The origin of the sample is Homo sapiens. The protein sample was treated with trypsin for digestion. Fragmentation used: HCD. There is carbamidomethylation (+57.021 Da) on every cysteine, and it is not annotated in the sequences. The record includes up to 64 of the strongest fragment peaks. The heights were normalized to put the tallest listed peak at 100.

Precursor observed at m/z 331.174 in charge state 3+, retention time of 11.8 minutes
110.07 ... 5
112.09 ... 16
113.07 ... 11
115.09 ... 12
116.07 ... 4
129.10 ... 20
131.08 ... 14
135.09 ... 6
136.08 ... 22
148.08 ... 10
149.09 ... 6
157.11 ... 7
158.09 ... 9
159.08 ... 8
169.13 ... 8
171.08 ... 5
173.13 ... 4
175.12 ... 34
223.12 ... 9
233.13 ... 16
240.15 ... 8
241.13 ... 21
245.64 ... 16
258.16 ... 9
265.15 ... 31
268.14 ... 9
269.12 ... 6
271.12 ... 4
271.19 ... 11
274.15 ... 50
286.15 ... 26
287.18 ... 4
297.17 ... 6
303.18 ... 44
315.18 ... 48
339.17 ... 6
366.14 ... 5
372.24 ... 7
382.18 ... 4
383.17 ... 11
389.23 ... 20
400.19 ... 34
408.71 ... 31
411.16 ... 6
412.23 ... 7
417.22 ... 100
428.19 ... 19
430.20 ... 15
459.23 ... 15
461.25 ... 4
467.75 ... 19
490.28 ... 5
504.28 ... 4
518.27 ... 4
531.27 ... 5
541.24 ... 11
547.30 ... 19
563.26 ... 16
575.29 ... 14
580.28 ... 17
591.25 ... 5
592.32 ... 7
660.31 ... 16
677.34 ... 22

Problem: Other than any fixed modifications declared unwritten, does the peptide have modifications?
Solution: No, none.

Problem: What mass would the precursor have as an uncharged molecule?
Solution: 990.500 Da, found by subtracting 1.00728 from the m/z and multiplying the difference by 3.

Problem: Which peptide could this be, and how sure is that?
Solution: GTRPYNQR (prob. 99%)

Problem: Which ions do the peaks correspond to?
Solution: 417.22 y3; 315.18 b3; 303.18 y2; 175.12 y1; 400.19 y3-17; 408.71 y6-17^2+; 286.15 y2-17; 677.34 y5; 136.08 Imm-Y; 467.75 y7^2+; 547.30 a5; 580.28 y4; 660.31 y5-17; 112.09 Imm-R-17; 563.26 y4-17; 459.23 y7-17^2+; 131.08 a2; 575.29 b5; 158.09 b3^2+; 258.16 internal TR; 159.08 b2; 240.15 internal TR-18; 412.23 b4; 157.11 y1-18; 149.09 b3-18^2+; 339.17 y5^2+; 297.17 b3-18; 531.27 internal RPYN; 287.18 a3; 518.27 internal TRPY

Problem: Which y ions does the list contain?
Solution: y1, y2, y3, y4, y5 and y7.

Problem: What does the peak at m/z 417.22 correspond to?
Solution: What appears at m/z 417.22 is y3, namely the last 3 residues (NQR), charge 1+.

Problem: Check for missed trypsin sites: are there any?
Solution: Zero.

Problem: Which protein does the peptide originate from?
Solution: Plasmolipin (PLLP, Q9Y342), residues 133 to 140.